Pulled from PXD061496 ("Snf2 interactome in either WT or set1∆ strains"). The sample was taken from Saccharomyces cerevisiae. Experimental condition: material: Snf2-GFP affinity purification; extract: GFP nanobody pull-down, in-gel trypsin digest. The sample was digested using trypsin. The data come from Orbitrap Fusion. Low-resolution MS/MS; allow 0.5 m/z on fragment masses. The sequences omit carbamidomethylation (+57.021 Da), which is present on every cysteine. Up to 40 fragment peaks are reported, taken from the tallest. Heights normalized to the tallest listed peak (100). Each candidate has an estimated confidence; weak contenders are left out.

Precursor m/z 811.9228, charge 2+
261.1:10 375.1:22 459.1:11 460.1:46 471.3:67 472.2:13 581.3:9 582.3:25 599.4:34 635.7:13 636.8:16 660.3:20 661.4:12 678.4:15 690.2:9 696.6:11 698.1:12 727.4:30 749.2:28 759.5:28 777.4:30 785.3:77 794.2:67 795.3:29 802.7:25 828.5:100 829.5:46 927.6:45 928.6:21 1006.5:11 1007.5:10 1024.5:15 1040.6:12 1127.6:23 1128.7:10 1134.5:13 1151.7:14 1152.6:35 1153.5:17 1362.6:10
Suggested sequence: unidentified